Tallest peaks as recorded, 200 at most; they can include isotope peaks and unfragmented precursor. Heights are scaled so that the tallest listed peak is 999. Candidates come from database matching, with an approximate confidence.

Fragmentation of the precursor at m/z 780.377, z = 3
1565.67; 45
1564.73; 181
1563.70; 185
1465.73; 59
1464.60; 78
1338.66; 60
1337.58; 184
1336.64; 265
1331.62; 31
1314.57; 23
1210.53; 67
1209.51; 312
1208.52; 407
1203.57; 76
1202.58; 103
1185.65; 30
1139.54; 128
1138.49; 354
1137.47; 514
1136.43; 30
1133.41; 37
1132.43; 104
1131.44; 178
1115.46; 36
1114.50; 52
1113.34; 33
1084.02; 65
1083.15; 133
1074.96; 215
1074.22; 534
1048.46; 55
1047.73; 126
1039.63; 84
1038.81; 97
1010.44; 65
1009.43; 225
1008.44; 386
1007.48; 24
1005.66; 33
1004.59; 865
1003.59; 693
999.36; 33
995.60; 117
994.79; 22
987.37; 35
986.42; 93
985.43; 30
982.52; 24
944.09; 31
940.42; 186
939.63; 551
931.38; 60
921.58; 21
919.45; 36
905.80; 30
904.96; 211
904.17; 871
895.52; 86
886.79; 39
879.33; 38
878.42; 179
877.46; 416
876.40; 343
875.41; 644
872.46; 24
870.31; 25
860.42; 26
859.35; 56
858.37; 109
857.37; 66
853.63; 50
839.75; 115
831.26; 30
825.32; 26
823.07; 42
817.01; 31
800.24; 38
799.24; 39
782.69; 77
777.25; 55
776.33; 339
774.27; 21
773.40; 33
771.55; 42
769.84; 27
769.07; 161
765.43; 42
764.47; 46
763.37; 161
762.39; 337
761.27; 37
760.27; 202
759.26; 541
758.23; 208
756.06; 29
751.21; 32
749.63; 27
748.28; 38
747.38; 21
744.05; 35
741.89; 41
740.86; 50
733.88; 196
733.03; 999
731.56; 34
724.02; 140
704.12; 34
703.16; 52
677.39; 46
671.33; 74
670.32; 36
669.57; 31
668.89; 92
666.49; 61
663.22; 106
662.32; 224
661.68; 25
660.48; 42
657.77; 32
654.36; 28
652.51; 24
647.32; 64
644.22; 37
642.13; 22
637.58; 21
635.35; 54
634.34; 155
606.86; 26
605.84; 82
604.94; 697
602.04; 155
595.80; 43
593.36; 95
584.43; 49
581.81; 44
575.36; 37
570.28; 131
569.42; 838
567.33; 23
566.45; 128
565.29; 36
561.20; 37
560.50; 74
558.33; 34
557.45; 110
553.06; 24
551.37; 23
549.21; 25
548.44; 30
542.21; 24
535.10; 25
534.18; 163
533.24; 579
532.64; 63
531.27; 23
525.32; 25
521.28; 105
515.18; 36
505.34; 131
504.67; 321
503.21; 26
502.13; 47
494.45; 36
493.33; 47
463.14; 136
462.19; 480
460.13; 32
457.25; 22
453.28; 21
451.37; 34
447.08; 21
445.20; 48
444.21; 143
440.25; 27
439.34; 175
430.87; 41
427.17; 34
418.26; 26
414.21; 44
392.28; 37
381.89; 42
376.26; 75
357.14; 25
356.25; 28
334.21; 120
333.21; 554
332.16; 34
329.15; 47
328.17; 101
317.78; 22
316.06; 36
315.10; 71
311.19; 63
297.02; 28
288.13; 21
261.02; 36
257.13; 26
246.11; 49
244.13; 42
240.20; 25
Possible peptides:
* [+304.2071]-SELQDMEAQQVNEAESAR | 0.99
Elemental formula: C88[13C]7H156N26[15N]2O38S
Share of listed intensity explained: 68%
Bonds covered: 17 of 17
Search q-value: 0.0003
From protein: Golgin subfamily A member 5 (GOLGA5, Q8TBA6)
Protein positions: 494-511
Order not shown by the fragments: none
Identified fragments:
246.11	y2
333.21	y3
462.19	y4
533.24	y5
662.32	y6
776.33	y7
875.41	y8
1003.59	y9
1131.44	y10
566.45	y10 2+
1202.58	y11
602.04	y11 2+
1331.62	y12
392.28	b1
521.28	b2
634.34	b3
762.39	b4
877.46	b5
439.34	b5 2+
1008.44	b6
1137.47	b7
569.42	b7 2+
1208.52	b8
604.94	b8 2+
1336.64	b9
668.89	b9 2+
1464.60	b10
733.03	b10 2+
1563.70	b11
839.75	b12 2+
904.17	b13 2+
939.63	b14 2+
1047.73	b16 2+
1083.15	b17 2+
444.21	y4-H2O
515.18	y5-H2O
758.23	y7-H2O
759.26	y7-NH3
857.37	y8-H2O
858.37	y8-NH3
986.42	y9-NH3
557.45	y10-H2O 2+
724.02	b10-H2O 2+
1074.22	b17-H2O 2+
463.14	y4 iso1
534.18	y5 iso1
635.35	b3 iso1
663.22	y6 iso1
760.27	y7-NH3 iso1
763.37	b4 iso1
777.25	y7 iso1
859.35	y8-NH3 iso1
876.40	y8 iso1
878.42	b5 iso1
987.37	y9-NH3 iso1
1009.43	b6 iso1
1132.43	y10 iso1
1138.49	b7 iso1
1203.57	y11 iso1
1209.51	b8 iso1
1337.58	b9 iso1
1465.73	b10 iso1
1564.73	b11 iso1

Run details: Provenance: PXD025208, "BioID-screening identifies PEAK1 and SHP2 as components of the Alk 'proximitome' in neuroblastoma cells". Species sampled: Homo sapiens. Experimental condition: strain: neuroblastoma cell line expressing inducible ALK-BirA*; material: cells; extract: streptavidin pull-down of biotinylated proteins. Proteins were subjected to digestion with trypsin. MS/MS on Orbitrap Fusion Lumos, fragmentation by CID. Fragment m/z values are accurate only to about 0.5.